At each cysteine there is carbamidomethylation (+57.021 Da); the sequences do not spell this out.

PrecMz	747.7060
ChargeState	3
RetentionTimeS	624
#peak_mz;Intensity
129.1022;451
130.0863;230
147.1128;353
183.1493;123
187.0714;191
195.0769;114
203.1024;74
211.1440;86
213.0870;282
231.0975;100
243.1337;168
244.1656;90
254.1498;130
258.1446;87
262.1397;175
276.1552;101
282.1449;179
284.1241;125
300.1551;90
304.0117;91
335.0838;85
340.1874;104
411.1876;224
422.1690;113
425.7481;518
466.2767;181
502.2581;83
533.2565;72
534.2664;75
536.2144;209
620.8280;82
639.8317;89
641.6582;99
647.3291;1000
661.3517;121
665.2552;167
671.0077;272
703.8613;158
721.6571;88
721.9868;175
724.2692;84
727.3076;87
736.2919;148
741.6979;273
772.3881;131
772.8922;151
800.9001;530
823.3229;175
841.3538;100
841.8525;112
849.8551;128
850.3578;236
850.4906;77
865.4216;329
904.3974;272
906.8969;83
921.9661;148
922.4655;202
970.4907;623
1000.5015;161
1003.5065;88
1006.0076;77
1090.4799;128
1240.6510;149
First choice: ETAPLEGHQQQGDERVPPPR, 0.99
Modifications: none; Chemical formula: C94H149N31O33; Calculated mass: 2240.0934 Da; Mass error: +1.2 ppm; Cleavages seen: 10 of 19; Source protein: Y-box-binding protein 2 (YBX2, Q9Y2T7); Taxon: Homo sapiens; Order not fixed by the main ion series: E1-T2, Q10-D13, E14-V16, P17-R20
Interpreted peaks: 466.2767 (y4) | 850.4906 (y7) | 425.7481 (y7 2+) | 639.8317 (y11 2+) | 703.8613 (y12 2+) | 772.3881 (y13 2+) | 800.9001 (y14 2+) | 865.4216 (y15 2+) | 921.9661 (y16 2+) | 970.4907 (y17 2+) | 647.3291 (y17 3+) | 1006.0076 (y18 2+) | 671.0077 (y18 3+) | 231.0975 (b2) | 213.0870 (b2-H2O) | 284.1241 (b3-H2O) | 203.1024 (a2) | 741.6979 (prec-H2O 3+) | 282.1449 (internal-LEG-H2O) | 300.1551 (internal-LEG) | 340.1874 (internal-PLE) | 534.2664 (internal-PLEGH) | 772.8922 (y13 2+ iso1) | 922.4655 (y16 2+ iso1)

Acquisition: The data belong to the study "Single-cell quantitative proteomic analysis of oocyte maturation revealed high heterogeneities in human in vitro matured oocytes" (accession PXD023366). The sample analysed here came from Homo sapiens. Sample details: material: oocyte (single cell); time: germinal vesicle stage; treatment: none (immature). Digestion: trypsin. Mass spectrometer: Q Exactive HF. Fragmentation method: HCD.